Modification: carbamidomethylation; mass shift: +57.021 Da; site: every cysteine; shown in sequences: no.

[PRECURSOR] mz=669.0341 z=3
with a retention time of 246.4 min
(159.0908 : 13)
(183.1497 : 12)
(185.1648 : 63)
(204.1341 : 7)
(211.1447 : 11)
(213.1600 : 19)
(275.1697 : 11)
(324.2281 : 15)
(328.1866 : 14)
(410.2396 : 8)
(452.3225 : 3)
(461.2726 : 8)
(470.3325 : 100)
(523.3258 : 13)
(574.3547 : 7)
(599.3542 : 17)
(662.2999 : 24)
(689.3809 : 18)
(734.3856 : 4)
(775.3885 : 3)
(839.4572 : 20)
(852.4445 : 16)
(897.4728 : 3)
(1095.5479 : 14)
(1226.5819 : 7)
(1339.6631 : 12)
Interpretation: VLDPLKLMGWYDLSVAGK
Estimated confidence: confident, 99%
Competing matches: none
PTMs: none
Elemental formula: C94H149N21O25S
Precursor mass error: +2.5 ppm
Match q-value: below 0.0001
Source protein: Sigma factor AlgU regulatory protein MucB (mucB, Q88MY9)
Peak labels:
185.1648,a2
839.4572,y15++
213.1600,b2
689.3809,y7
852.4445,y8
328.1866,b3
1095.5479,y10
159.0908,immonium W
1339.6631,y12
183.1497,internal PL-CO
211.1447,internal PL
275.1697,y3
461.2726,y5
1226.5819,y11
204.1341,y2
574.3547,y6
734.3856,y13++
452.3225,internal PLKL

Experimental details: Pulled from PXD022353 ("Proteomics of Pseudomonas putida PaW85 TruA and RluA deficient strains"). The sample material stems from Pseudomonas putida KT2440. Enzyme used for proteolysis: trypsin. Mass spectrometer: LTQ Orbitrap XL.